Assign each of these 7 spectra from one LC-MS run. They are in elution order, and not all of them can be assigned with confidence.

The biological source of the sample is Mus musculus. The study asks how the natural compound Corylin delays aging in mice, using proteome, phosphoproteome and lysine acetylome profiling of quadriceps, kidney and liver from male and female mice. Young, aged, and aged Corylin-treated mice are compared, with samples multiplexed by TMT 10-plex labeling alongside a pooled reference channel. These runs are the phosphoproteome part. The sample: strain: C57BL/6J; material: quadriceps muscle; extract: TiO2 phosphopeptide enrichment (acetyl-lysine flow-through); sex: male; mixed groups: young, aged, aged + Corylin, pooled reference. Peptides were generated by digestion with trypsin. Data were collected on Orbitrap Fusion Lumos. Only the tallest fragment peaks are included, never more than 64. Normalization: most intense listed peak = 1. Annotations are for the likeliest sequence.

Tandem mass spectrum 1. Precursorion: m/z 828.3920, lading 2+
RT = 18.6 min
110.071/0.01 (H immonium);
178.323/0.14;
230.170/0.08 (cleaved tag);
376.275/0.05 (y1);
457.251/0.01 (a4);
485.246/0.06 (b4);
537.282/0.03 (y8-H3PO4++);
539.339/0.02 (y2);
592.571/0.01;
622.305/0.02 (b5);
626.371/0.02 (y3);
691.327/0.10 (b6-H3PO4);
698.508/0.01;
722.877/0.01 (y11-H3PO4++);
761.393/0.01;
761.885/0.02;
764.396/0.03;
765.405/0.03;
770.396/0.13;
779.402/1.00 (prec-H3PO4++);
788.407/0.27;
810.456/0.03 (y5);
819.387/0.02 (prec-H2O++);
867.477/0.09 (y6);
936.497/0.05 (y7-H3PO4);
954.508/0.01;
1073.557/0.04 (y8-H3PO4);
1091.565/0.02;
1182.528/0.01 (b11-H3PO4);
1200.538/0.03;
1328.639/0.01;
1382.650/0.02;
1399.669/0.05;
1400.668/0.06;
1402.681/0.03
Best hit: [Acetyl]-ASQRHS[Phospho]GPSSYK[TMT6plex] (confidence 99%)
Theoretical neutral mass: 1654.7667 Da | Species: Mus musculus

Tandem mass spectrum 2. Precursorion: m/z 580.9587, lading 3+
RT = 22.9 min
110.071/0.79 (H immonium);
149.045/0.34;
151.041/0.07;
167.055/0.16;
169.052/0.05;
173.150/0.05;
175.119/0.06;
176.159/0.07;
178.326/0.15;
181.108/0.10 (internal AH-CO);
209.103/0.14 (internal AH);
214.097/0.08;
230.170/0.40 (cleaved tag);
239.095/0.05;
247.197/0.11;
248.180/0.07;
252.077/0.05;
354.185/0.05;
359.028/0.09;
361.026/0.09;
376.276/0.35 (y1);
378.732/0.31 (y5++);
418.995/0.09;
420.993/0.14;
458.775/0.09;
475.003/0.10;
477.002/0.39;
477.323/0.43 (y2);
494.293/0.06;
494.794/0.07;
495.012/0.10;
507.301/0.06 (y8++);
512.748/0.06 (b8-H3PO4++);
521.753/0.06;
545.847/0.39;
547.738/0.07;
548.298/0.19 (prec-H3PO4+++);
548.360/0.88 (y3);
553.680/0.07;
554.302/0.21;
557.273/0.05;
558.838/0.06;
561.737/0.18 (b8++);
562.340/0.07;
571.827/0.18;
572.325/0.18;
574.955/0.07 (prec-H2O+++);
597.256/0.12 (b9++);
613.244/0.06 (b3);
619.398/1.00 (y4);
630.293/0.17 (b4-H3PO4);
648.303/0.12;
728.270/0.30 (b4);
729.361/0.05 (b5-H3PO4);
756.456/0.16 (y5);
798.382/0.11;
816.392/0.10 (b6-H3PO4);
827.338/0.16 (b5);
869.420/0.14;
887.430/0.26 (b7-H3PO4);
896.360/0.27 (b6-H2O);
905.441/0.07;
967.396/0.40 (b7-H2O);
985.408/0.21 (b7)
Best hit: [TMT6plex]-S[Phospho]SEDVSAHAATK[TMT6plex] (confidence 75%) / [TMT6plex]-SS[Phospho]EDVSAHAATK[TMT6plex] (confidence 25%)
Positional isomers that this scan does not fully resolve.
Species: Mus musculus

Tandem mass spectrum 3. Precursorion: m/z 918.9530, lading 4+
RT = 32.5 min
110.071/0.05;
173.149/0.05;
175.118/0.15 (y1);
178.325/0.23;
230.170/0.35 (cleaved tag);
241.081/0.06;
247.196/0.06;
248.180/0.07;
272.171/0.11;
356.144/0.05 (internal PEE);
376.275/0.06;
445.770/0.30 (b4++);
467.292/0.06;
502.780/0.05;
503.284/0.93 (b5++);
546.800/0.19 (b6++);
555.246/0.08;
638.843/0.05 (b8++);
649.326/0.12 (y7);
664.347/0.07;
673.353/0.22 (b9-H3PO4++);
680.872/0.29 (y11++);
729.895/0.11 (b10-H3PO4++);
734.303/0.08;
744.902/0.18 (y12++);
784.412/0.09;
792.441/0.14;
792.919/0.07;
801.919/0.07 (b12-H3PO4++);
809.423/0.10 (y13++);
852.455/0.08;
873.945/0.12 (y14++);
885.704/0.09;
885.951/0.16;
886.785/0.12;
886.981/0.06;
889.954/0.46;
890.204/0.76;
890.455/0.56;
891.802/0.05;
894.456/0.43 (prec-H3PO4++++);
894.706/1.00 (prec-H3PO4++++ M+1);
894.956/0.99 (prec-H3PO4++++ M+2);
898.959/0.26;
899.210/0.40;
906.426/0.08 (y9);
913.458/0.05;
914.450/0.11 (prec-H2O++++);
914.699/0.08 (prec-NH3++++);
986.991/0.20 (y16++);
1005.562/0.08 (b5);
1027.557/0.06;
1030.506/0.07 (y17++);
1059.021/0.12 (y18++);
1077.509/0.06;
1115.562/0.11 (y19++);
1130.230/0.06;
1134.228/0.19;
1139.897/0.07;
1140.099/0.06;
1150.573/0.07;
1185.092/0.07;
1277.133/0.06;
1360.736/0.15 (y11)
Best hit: [TMT6plex]-STK[TMT6plex]DDSPSS[Phospho]LGSPEEEQPK[TMT6plex]QETGASASR (confidence 75%) / [TMT6plex]-STK[TMT6plex]DDSPS[Phospho]SLGSPEEEQPK[TMT6plex]QETGASASR (confidence 15%) / [TMT6plex]-STK[TMT6plex]DDS[Phospho]PSSLGSPEEEQPK[TMT6plex]QETGASASR (confidence 10%)
Positional isomers that this scan does not fully resolve.
Species: Mus musculus

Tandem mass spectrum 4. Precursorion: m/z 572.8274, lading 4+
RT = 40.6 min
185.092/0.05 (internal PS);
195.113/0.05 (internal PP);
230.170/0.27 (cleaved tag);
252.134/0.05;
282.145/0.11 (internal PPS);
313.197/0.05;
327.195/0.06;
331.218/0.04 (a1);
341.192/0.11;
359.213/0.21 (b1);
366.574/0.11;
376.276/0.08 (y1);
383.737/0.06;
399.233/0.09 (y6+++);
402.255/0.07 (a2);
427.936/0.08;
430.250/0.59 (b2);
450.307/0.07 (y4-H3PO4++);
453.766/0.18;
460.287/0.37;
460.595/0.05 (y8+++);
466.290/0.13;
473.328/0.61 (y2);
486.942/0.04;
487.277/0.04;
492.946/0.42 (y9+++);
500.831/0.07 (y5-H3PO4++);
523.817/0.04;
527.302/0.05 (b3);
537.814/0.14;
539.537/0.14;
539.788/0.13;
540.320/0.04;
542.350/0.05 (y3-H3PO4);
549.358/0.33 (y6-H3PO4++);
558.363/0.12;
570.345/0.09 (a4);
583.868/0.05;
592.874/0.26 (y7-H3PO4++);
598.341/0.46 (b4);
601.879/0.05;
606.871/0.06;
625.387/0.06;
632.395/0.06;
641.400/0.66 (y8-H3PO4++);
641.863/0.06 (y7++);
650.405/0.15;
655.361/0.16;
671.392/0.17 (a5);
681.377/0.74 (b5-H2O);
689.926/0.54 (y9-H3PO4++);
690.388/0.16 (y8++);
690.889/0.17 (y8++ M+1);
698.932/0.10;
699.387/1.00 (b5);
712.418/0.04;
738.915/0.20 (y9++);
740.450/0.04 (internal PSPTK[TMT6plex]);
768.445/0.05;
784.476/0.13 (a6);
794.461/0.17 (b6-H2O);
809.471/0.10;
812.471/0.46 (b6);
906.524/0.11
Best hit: [TMT6plex]-EAPATLPPSPTK[TMT6plex]S[Phospho]PK[TMT6plex] (confidence 98%)
Theoretical neutral mass: 2287.2797 Da | Species: Mus musculus

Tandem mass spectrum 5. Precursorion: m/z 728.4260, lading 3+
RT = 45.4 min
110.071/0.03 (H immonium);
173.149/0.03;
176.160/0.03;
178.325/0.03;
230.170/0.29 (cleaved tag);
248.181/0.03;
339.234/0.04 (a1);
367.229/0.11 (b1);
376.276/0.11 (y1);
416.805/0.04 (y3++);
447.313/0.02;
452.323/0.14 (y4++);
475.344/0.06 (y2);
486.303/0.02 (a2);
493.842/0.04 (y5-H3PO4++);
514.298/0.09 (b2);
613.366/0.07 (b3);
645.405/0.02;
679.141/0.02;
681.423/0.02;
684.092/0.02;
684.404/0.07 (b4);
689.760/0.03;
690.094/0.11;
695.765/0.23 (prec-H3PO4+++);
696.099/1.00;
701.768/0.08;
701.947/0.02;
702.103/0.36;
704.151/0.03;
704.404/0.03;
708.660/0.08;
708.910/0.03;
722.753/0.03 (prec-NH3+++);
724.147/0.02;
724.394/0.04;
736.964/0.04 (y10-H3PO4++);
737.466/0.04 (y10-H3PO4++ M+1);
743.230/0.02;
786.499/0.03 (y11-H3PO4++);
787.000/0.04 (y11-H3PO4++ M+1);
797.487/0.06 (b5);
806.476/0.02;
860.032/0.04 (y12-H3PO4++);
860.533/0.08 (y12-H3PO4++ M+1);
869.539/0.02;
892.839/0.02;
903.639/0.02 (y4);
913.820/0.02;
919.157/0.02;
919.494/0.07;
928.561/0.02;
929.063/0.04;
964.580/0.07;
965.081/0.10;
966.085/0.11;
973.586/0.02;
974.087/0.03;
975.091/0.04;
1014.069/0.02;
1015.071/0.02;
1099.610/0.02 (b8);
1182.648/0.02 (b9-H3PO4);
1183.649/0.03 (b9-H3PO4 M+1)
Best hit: [TMT6plex]-HFVALSTNT[Phospho]AK[TMT6plex]VK[TMT6plex] (confidence 90%)
Theoretical neutral mass: 2182.2484 Da

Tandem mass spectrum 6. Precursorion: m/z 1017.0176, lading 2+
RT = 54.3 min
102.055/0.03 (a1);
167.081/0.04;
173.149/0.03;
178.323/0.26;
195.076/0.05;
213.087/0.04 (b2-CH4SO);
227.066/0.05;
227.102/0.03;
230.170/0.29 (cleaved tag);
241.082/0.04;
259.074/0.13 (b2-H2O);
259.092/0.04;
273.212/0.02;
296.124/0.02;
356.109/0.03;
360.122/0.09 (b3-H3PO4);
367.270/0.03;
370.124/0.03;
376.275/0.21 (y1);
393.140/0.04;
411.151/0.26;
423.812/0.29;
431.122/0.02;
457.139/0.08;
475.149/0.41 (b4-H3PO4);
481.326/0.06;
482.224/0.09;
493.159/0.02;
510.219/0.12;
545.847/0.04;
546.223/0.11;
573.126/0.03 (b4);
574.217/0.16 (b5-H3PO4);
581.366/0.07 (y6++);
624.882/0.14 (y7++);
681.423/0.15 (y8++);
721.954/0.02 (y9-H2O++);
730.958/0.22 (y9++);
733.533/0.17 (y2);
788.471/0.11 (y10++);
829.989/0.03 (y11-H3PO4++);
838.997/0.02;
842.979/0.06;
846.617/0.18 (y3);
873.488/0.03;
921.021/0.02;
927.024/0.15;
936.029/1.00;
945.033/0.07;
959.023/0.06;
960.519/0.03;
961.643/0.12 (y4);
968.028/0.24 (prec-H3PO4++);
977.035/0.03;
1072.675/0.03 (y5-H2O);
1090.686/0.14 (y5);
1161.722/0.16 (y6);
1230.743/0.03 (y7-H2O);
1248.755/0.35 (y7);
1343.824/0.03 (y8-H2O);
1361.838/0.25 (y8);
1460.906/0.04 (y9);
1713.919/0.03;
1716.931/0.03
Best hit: [Acetyl]-SM[Oxidation]T[Phospho]DVLSAEDIK[TMT6plex]K[TMT6plex] (confidence 95%) / [Acetyl]-S[Phospho]M[Oxidation]TDVLSAEDIK[TMT6plex]K[TMT6plex] (confidence 5%)
Positional isomers that this scan does not fully resolve.
Theoretical neutral mass: 2032.0205 Da | Species: Mus musculus

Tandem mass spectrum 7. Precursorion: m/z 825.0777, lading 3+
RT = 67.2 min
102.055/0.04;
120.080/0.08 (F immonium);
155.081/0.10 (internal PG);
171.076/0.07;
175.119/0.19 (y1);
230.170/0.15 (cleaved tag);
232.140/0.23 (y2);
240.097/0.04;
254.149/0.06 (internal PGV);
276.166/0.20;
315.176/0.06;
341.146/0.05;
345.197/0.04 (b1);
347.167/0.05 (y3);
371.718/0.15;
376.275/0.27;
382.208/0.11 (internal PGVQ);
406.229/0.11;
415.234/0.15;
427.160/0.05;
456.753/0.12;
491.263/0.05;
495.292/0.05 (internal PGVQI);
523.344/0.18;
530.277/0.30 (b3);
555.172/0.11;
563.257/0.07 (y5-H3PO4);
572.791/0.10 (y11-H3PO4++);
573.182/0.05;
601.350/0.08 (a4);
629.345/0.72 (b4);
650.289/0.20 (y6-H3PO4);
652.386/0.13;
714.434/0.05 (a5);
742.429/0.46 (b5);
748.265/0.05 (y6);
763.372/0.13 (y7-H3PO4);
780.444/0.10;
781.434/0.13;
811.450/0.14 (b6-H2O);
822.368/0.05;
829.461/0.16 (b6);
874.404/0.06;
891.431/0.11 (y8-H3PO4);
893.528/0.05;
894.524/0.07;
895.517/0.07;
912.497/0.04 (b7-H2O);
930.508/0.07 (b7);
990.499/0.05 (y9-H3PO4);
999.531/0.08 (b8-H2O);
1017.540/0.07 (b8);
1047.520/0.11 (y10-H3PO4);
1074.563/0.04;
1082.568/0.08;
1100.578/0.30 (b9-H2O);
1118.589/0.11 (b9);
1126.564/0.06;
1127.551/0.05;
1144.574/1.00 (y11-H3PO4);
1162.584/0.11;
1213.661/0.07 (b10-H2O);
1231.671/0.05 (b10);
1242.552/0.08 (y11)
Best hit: [TMT6plex]-DGQVISTSTLPGVQISFS[Phospho]DGR (confidence 95%) / [TMT6plex]-DGQVISTSTLPGVQIS[Phospho]FSDGR (confidence 5%)
Positional isomers that this scan does not fully resolve.
Theoretical neutral mass: 2472.2100 Da | Species: Mus musculus